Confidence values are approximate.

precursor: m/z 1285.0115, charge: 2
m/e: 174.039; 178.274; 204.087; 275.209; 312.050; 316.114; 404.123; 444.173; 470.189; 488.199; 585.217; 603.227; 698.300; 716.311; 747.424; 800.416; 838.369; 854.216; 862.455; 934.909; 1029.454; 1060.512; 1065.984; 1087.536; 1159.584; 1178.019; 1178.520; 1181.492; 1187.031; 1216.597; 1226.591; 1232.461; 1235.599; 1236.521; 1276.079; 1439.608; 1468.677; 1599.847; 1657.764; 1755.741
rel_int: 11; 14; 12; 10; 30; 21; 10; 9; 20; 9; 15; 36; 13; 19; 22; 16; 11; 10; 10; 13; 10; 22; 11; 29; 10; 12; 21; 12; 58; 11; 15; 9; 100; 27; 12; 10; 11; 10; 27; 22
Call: DAETADIGDQS(ph)EVES(ph)DTEELKK
Confidence in the match: 99%
Modifications: phosphorylation on S11 and phosphorylation on S15 | Formula: C97H159N25O52P2 | Monoisotopic mass: 2568.0041 Da | Mass error: +1.7 ppm | Observed mass: 2568.008 Da | Order not shown by the fragments: D1-E3, T4-A5, G8-E14, T17-L20
Identified fragments: 603.227 = b6 | 1060.512 = y9-H3PO4 | 1755.741 = y15-H3PO4 | 747.424 = y6 | 1178.520 = y21-H3PO4 2+ | 316.114 = b3 | 470.189 = b5-H2O | 716.311 = b7 | 585.217 = b6-H2O | 934.909 = y16-H3PO4 2+ | 698.300 = b7-H2O | 1029.454 = y8 | 1159.584 = y10-H3PO4 | 275.209 = y2 | 862.455 = y7 | 488.199 = b5

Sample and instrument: Species listed for the study: Saccharomyces cerevisiae and Homo sapiens. The instrument used was Orbitrap Fusion Lumos.